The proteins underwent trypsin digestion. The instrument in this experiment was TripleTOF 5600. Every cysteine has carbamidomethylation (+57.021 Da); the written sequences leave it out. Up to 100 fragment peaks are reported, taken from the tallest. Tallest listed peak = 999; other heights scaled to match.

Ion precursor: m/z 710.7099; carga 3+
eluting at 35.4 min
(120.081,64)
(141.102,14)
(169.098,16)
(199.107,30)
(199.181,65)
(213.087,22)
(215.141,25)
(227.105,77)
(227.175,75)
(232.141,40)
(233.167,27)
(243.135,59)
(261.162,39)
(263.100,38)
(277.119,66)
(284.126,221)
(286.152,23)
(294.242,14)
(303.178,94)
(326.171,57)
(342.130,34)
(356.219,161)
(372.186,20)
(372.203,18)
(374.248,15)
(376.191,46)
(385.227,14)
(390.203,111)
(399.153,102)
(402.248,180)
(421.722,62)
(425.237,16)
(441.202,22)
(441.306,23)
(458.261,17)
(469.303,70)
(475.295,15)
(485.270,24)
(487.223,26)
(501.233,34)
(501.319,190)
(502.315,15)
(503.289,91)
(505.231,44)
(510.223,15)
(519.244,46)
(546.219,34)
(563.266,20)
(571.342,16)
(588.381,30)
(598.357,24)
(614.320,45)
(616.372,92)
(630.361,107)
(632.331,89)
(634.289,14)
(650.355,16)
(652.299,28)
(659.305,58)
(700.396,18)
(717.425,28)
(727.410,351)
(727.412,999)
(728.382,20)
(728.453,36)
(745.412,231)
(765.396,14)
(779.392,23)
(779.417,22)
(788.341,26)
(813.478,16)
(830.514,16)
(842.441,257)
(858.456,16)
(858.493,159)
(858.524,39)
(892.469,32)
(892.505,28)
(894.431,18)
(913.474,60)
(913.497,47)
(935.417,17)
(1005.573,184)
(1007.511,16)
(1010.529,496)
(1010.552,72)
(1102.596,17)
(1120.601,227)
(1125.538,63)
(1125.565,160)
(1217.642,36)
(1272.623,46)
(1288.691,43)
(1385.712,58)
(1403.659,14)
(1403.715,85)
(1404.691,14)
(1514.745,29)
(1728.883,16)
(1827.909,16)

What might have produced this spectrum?
LIELFELFDPADPEVVAGR
Confidence in the match: 99%
Next best: none in contention

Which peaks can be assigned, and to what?
1010.529	y_10
727.410	y_7
842.441	y_8
745.412	b_6
1120.601	b_9
284.126	internal-DPA
501.319	y_5
1005.573	b_8
402.248	y_4
356.219	b_3
1125.565	y_11
858.493	b_7
390.203	internal-ELF
630.361	y_6
399.153	internal-DPAD
303.178	y_3
616.372	b_5
503.289	internal-IELF
1403.715	b_12
227.105	internal-PE
227.175	b_2
469.303	b_4
277.119	internal-FE
199.181	a_2
120.081	imm(F)
421.722	y_8²⁺
913.474	y_9
243.135	internal-IE
1385.712	y_13
326.171	internal-PEV
1272.623	y_12
519.244	internal-ELFE
505.231	internal-ELFD
1288.691	b_11
232.141	y_2
261.162	internal-LF
1217.642	b_10
342.130	internal-DPE
199.107	internal-PE-CO
588.381	a_5
1514.745	y_14
233.167	internal-LF-CO
215.141	internal-IE-CO
598.357	b_5-H2O
286.152	y_3-NH3
441.306	a_4
441.202	internal-DPEV
213.087	internal-DP
1102.596	b_9-H2O
169.098	internal-PA
1728.883	b_15
510.223	internal-PADPE
385.227	y_4-NH3
141.102	internal-PA-CO

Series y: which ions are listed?
y2, y3, y4, y5, y6, y7, y8, y9, y10, y11, y12, y13 and y14.

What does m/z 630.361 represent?
m/z 630.361 = y_6; the last 6 residues (EVVAGR), charge 1+.

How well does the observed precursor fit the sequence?
Expected m/z 710.7088; deviation +1.6 ppm.

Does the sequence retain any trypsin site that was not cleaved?
No site was missed.